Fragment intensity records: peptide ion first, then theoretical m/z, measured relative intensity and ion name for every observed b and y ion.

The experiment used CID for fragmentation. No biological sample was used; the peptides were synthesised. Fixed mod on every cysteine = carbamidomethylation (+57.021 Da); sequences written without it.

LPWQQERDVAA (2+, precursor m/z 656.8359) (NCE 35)
211.144	4	b(2)
260.160	1	y(3)
375.187	1	y(4)
397.223	6	b(3)
469.746	1	b(7)++
525.282	6	b(4)
527.259	27	b(8)++
531.289	8	y(5)
551.767	14	y(9)++
576.793	80	b(9)++
600.294	39	y(10)++
612.312	100	b(10)++
660.331	1	y(6)
782.383	4	b(6)
788.390	12	y(7)
916.448	11	y(8)
938.484	1	b(7)
1053.511	2	b(8)
1102.528	11	y(9)
1152.580	8	b(9)

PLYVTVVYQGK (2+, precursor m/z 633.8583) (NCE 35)
204.134	2	y(2)
211.144	17	b(2)
332.193	4	y(3)
347.200	4	y(6)++
374.207	34	b(3)
447.258	1	y(8)++
473.276	26	b(4)
495.256	33	y(4)
528.790	2	y(9)++
574.324	14	b(5)
585.332	1	y(10)++
594.325	40	y(5)
673.392	16	b(6)
693.393	30	y(6)
772.460	18	b(7)
794.441	86	y(7)
893.509	49	y(8)
935.524	4	b(8)
1056.572	100	y(9)
1063.582	6	b(9)
1120.604	4	b(10)
1169.656	5	y(10)

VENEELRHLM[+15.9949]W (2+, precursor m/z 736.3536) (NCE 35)
229.118	1	b(2)
343.161	2	b(3)
352.133	12	y(2)
435.719	1	b(7)++
465.217	4	y(3)
472.204	3	b(4)
504.249	9	b(8)++
560.791	31	b(9)++
565.277	3	y(8)++
601.246	3	b(5)
602.276	34	y(4)
622.298	29	y(9)++
634.309	100	b(10)++
686.819	11	y(10)++
714.330	9	b(6)
758.377	13	y(5)
870.432	16	b(7)
871.461	14	y(6)
1000.503	9	y(7)
1007.490	16	b(8)
1120.575	26	b(9)
1129.546	4	y(8)
1243.589	3	y(9)
1267.610	3	b(10)
1372.631	1	y(10)

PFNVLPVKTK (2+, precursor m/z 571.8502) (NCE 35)
245.128	24	b(2)
248.160	12	y(2)
286.692	1	y(5)++
343.234	1	y(6)++
359.171	55	b(3)
376.255	14	y(3)
448.274	1	b(8)++
449.790	13	y(8)++
458.240	60	b(4)
475.324	5	y(4)
523.324	29	y(9)++
572.377	1	y(5)
668.377	6	b(6)
685.461	100	y(6)
767.445	7	b(7)
784.529	37	y(7)
895.540	8	b(8)
898.572	91	y(8)
996.588	8	b(9)
1045.641	11	y(9)

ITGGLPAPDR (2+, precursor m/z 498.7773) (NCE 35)
175.119	1	y(1)
215.139	5	b(2)
272.160	1	b(3)
278.148	1	y(5)++
290.146	1	y(2)
329.182	12	b(4)
334.690	1	y(6)++
363.201	1	y(7)++
387.199	3	y(3)
391.711	1	y(8)++
442.235	55	y(9)++
442.266	55	b(5)
458.236	1	y(4)
539.319	1	b(6)
555.289	100	y(5)
610.356	2	b(7)
668.373	2	y(6)
707.409	1	b(8)
725.394	1	y(7)
782.416	20	y(8)
822.436	1	b(9)
883.463	2	y(9)

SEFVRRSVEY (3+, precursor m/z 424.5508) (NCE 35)
182.081	14	y(1)
217.082	15	b(2)
310.164	1	b(5)++
311.124	1	y(2)
327.166	1	y(5)++
364.150	6	b(3)
388.214	1	b(6)++
405.217	2	y(6)++
431.730	1	b(7)++
454.751	6	y(7)++
463.219	1	b(4)
481.264	7	b(8)++
497.224	2	y(4)
528.285	100	y(8)++
545.786	91	b(9)++
592.807	5	y(9)++
619.320	1	b(5)
653.325	1	y(5)
775.421	1	b(6)
961.521	1	b(8)

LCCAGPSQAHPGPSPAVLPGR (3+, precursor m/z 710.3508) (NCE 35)
232.140	1	y(2)
271.176	1	y(5)++
274.122	7	b(2)
306.695	1	y(6)++
329.193	2	y(3)
355.221	1	y(7)++
434.153	5	b(3)
442.277	1	y(4)
447.264	1	y(9)++
505.190	5	b(4)
524.301	7	y(11)++
541.346	1	y(5)
541.729	1	b(10)++
562.211	6	b(5)
590.255	1	b(11)++
592.830	2	y(12)++
612.383	1	y(6)
618.766	2	b(12)++
628.349	5	y(13)++
667.292	2	b(13)++
692.378	11	y(14)++
735.894	1	y(15)++
746.296	1	b(7)
784.421	29	y(16)++
794.853	1	b(16)++
796.468	1	y(8)
812.931	54	y(17)++
848.450	21	y(18)++
874.355	1	b(8)
893.520	1	y(9)
928.465	100	y(19)++
945.392	1	b(9)
949.456	1	b(19)++
950.542	1	y(10)
977.967	1	b(20)++
1008.481	1	y(20)++
1047.595	5	y(11)
1082.451	2	b(10)
1184.653	1	y(12)
1236.525	1	b(12)
1255.691	1	y(13)
1420.610	1	b(14)

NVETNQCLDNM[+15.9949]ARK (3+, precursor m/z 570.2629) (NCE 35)
214.119	6	b(2)
261.147	1	y(4)++
303.214	1	y(2)
318.168	1	y(5)++
343.161	1	b(3)
374.251	1	y(3)
375.682	1	y(6)++
432.224	1	y(7)++
444.209	1	b(4)
512.239	1	y(8)++
521.286	1	y(4)
576.268	1	y(9)++
633.290	2	y(10)++
635.329	1	y(5)
683.814	13	y(11)++
686.310	1	b(6)
748.335	100	y(12)++
781.838	1	b(13)++
797.869	1	y(13)++
846.341	1	b(7)
863.440	1	y(7)
959.425	1	b(8)
1074.452	1	b(9)

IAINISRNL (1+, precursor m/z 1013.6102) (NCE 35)
298.213	1	b(3)
402.246	2	y(3)
412.255	10	b(4)
489.278	2	y(4)
525.340	7	b(5)
602.362	4	y(5)
612.372	2	b(6)
716.405	3	y(6)
768.473	29	b(7)
829.489	2	y(7)
882.516	21	b(8)
900.526	100	y(8)

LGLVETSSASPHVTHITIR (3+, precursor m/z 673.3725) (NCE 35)
195.129	1	y(3)++
284.197	9	b(3)
288.203	1	y(2)
320.200	1	y(5)++
370.724	1	y(6)++
383.265	6	b(4)
389.251	1	y(3)
420.259	1	y(7)++
488.788	4	y(8)++
502.335	1	y(4)
512.308	5	b(5)
537.314	6	y(9)++
580.830	9	y(10)++
590.304	1	b(12)++
613.356	3	b(6)
616.349	9	y(11)++
639.394	2	y(5)
659.865	15	y(12)++
690.362	1	b(14)++
700.388	2	b(7)
703.381	29	y(13)++
740.441	3	y(6)
753.905	50	y(14)++
787.420	2	b(8)
815.433	2	b(16)++
818.426	100	y(15)++
839.510	1	y(7)
858.457	6	b(9)
865.957	1	b(17)++
867.960	51	y(16)++
922.499	1	b(18)++
924.502	6	y(17)++
945.489	2	b(10)
953.013	11	y(18)++
976.569	1	y(8)
1042.542	1	b(11)
1073.621	1	y(9)
1160.653	1	y(10)
1179.600	1	b(12)
1278.669	1	b(13)
1379.717	1	b(14)

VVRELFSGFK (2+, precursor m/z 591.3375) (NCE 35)
199.144	2	b(2)
293.155	1	y(5)++
294.181	13	y(2)
299.190	1	b(5)++
349.697	1	y(6)++
351.203	17	y(3)
355.245	8	b(3)
414.219	1	y(7)++
416.240	1	b(7)++
438.235	29	y(4)
444.751	3	b(8)++
484.288	17	b(4)
492.269	8	y(8)++
518.285	2	b(9)++
541.803	10	y(9)++
585.303	7	y(5)
597.372	14	b(5)
698.387	12	y(6)
744.440	42	b(6)
827.430	17	y(7)
831.472	25	b(7)
888.494	82	b(8)
983.531	7	y(8)
1035.562	100	b(9)
1082.599	1	y(9)

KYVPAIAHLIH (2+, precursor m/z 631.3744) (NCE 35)
269.161	4	y(2)
292.166	4	b(2)
295.674	1	y(5)++
336.708	1	b(6)++
352.216	1	y(6)++
372.226	1	b(7)++
382.245	2	y(3)
387.735	1	y(7)++
391.234	23	b(3)
436.261	17	y(8)++
440.756	3	b(8)++
485.795	7	y(9)++
488.287	2	b(4)
497.298	6	b(9)++
519.304	5	y(4)
553.840	7	b(10)++
559.324	2	b(5)
567.327	14	y(10)++
590.341	13	y(5)
672.408	9	b(6)
703.425	4	y(6)
743.445	5	b(7)
774.462	3	y(7)
871.515	100	y(8)
880.504	4	b(8)
970.583	17	y(9)
993.588	10	b(9)
1106.672	38	b(10)
1133.647	11	y(10)